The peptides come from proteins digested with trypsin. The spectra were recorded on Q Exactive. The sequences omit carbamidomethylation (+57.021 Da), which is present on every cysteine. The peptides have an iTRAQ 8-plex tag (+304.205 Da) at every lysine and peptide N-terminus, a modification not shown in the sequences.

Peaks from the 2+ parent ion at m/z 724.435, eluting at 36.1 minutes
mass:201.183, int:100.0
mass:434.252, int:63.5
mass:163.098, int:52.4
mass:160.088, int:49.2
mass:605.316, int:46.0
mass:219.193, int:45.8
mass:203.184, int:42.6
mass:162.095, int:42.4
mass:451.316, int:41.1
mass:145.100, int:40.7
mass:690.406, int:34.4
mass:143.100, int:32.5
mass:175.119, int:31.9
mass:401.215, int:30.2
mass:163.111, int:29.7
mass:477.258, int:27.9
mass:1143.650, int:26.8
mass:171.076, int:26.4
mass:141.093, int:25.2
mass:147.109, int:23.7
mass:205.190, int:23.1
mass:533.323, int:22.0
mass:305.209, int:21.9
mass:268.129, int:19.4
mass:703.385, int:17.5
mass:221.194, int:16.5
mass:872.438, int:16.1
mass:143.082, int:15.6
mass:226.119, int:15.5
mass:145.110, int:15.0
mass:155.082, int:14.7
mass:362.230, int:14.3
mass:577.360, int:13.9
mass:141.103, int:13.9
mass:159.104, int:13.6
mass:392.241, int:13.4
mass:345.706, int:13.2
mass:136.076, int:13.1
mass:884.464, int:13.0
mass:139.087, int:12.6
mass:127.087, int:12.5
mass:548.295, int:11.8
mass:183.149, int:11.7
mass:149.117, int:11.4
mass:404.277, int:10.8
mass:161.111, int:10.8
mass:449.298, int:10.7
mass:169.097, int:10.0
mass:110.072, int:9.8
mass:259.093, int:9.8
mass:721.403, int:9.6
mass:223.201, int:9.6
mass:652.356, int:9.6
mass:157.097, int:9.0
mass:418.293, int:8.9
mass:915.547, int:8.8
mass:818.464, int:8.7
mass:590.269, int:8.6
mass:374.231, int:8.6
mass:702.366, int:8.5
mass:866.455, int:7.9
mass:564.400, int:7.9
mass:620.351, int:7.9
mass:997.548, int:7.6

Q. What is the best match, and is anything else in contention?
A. EVSTYIK [99%]

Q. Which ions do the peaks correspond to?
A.
mz,ion
136.076,immonium Y
305.209,intact tag
434.252,b1
451.316,y1
533.323,b2
564.400,y2
620.351,b3
703.385,b4-H2O
721.403,b4
866.455,b5-H2O
884.464,b5
915.547,y5
997.548,b6

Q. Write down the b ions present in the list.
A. b1, b2, b3, b4, b5 and b6.

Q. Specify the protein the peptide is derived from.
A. Elongation factor 1-alpha 1 (EEF1A1, P68104), residues 173 to 179; number of other genes with the same peptide: 1.

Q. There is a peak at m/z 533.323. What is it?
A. m/z 533.323 corresponds to b2, i.e. the first 2 residues (EV), charge 1+.